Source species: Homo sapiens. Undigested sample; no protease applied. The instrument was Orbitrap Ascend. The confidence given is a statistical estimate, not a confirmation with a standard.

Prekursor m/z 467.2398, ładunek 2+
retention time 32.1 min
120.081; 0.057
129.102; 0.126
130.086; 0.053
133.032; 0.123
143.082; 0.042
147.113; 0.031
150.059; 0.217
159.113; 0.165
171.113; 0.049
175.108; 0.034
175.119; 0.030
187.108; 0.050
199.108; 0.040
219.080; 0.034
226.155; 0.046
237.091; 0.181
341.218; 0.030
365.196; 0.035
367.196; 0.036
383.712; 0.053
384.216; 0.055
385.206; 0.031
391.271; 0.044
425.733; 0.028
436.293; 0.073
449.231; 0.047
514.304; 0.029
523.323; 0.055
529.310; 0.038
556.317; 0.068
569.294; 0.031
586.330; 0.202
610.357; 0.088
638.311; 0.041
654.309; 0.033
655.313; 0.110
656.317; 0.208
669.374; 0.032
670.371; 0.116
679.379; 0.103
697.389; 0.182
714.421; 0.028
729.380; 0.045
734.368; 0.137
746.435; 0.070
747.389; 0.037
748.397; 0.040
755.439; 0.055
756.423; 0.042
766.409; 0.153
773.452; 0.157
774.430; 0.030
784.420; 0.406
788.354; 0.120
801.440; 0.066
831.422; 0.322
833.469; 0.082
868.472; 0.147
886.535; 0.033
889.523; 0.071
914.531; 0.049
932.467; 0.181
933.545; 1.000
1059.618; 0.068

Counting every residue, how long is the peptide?
Peptide length = 9 residues.

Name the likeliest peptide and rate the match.
KPPISSSSM (very high)

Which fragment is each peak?
150.059 y1; 219.080 y2-H2O; 226.155 b2; 237.091 y2; 383.712 b8-H2O^2; 385.206 PISS internal; 436.293 b4; 523.323 b5; 569.294 PPISSS internal; 610.357 b6; 679.379 b7-H2O; 697.389 b7; 756.423 a8; 766.409 b8-H2O; 784.420 b8